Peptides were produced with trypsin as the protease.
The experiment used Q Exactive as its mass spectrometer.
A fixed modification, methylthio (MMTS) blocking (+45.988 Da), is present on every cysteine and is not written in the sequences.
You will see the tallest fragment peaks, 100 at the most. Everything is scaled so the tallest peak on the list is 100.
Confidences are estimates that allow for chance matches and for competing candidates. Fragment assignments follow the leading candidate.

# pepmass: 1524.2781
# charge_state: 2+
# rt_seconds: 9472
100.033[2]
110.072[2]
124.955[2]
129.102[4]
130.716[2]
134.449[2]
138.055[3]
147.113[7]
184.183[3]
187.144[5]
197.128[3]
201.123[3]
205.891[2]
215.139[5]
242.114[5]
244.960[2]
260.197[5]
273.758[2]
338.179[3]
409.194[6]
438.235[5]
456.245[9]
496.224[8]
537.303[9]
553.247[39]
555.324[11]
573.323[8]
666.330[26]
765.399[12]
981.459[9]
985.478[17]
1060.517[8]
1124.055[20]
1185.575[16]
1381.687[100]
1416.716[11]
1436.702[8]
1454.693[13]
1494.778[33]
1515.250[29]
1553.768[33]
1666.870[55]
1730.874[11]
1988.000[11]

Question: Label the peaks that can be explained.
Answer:
- y1 +K, 147.113
- y2 +I, 260.197
- y3 +C, 409.194
- y4 +S, 496.224
- y5 +G, 553.247
- y6 +I, 666.330
- y7 +V, 765.399
- y9 +GY, 985.478
- y11 +AE, 1185.575
- y13 +PV, 1381.687
- y14 +I, 1494.778
- y16 +HV, 1730.874
- y22(2+), 1124.055
- b2 +TL, 215.139
- b6, 573.323
- b11, 1060.517
- b15, 1454.693
- b16 +V, 1553.768
- b17 +I, 1666.870
- y1-H2O, 129.102
- b2-H2O, 197.128
- b5-H2O, 456.245
- b15-H2O, 1436.702
- a2, 187.144
- parent-H2O(2+), 1515.250
- int(TV), 201.123
- int(VTH), 338.179
- H immonium, 110.072

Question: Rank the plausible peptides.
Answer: TLTGTVIDSGDGVTHVIPVAEGYVIGSCIK 99%

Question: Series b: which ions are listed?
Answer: b2, b6, b11, b15, b16 and b17.